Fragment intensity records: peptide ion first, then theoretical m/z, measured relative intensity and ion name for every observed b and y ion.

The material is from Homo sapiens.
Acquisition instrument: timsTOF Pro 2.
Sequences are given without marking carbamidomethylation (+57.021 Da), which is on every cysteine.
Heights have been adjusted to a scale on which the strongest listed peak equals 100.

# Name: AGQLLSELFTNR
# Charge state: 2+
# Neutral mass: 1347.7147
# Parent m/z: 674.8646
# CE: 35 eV
#mz | I | Annotation
257.124 | 95 | b3
370.208 | 98 | b4
390.210 | 23 | y3
483.293 | 80 | b5
537.278 | 51 | y4
570.325 | 28 | b6
650.362 | 96 | y5
699.367 | 15 | b7
779.405 | 44 | y6
812.451 | 14 | b8
866.437 | 100 | y7
959.520 | 17 | b9
979.521 | 29 | y8
1060.567 | 15 | b10
1092.605 | 36 | y9
$$$$

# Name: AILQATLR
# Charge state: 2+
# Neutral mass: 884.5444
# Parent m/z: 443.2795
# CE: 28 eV
#mz | I | Annotation
389.251 | 54 | y3
460.288 | 57 | y4
588.346 | 57 | y5
701.430 | 100 | y6
814.515 | 53 | y7
$$$$

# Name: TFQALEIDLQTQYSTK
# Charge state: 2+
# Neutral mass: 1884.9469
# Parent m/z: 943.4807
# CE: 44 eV
#mz | I | Annotation
448.219 | 67 | b4
498.256 | 50 | y4
561.303 | 96 | b5
727.362 | 83 | y6
803.430 | 70 | b7
855.421 | 100 | y7
1031.541 | 92 | b9
1083.532 | 57 | y9
1196.616 | 81 | y10
$$$$